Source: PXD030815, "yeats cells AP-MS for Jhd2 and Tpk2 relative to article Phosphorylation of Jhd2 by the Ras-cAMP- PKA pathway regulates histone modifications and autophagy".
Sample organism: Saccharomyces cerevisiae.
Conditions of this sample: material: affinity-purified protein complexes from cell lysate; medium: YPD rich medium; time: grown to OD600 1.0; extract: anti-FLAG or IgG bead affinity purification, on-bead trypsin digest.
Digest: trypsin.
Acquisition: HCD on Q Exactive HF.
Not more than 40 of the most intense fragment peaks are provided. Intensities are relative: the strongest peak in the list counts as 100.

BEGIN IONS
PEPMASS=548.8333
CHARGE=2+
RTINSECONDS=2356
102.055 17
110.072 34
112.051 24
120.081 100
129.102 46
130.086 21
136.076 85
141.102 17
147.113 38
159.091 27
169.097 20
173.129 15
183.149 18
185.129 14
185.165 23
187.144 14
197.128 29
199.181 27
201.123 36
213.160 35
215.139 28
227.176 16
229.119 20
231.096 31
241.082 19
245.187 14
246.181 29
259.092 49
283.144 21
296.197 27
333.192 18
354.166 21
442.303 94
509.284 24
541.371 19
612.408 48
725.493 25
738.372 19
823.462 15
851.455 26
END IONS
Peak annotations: 147.11 -> y1, 246.18 -> y2, 442.30 -> y4, 541.37 -> y5, 612.41 -> y6, 725.49 -> y7, 259.09 -> b2, 129.10 -> y1-H2O, 130.09 -> y1-NH3, 241.08 -> b2-H2O, 354.17 -> b3-H2O, 102.06 -> a1, 231.10 -> a2, 296.20 -> int(VPV)
Peptide candidates:
1. EELLAVPVVK, secure
PTMs: none | Formula: C51H89N11O15 | Intensity explained: 40% | Protein match: Putative proline--tRNA ligase YHR020W (YHR020W, P38708) | Protein positions: 369-378